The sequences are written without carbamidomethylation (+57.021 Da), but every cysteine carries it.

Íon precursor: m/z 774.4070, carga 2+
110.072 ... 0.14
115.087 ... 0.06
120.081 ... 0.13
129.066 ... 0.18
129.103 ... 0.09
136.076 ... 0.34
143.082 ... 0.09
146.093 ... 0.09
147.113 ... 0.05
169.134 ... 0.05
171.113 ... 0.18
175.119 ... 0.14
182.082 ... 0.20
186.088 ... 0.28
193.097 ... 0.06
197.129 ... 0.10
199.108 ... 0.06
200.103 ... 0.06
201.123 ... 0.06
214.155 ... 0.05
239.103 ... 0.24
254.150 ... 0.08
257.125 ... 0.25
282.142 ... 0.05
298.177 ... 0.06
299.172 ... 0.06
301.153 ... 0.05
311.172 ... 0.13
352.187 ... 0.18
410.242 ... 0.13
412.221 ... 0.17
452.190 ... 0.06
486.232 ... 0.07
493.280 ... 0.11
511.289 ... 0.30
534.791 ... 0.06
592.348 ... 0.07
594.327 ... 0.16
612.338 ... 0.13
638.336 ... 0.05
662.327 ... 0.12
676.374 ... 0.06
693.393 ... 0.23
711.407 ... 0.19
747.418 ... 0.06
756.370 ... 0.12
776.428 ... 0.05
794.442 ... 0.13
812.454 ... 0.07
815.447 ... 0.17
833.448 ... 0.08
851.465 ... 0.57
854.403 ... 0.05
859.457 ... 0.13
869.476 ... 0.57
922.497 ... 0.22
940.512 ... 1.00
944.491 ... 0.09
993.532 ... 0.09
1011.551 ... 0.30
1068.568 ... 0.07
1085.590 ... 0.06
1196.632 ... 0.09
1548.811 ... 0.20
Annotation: y1 (182.08); y2 (239.10); y3 (352.19); b2 (199.11); b3 (298.18); b4 (412.22); b5 (511.29); b6 (612.34); b7 (711.41); b8 (812.45); b9 (869.48); b10 (940.51); b11 (1011.55); b12 (1068.57); b13 (1196.63); b5-H2O (493.28); b6-H2O (594.33); b7-H2O (693.39); b8-H2O (794.44); b9-H2O (851.47); b10-H2O (922.50); b11-H2O (993.53); a2 (171.11); AA-CO internal (115.09); GA internal (129.07); AA internal (143.08); PV-CO internal (169.13); GQ internal (186.09); PV internal (197.13); GAA internal (200.10); VT internal (201.12); AGQ internal (257.13); GQI internal (299.17); TGAA internal (301.15); PVN internal (311.17); PVNV internal (410.24); imm Y (136.08)
Best hit: TPVNVTVTGAAGQIGY
Match confidence: 99%
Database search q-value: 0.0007 | Protein: Malate dehydrogenase (mdh1, A0ABY3Z0G5) | Taxon: Streptomyces rimosus | Termini: one end was not made by the enzyme | Order not fixed by the main ion series: T1-P2

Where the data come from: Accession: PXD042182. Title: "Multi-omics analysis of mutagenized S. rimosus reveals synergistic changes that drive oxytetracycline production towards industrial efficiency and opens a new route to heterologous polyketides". Source species: Streptomyces rimosus subsp. rimosus. Experimental condition: material: cells. Peptides were generated by digestion with trypsin. Spectrometer: Q Exactive HF. Note that fragments of known charge are reported as if singly charged.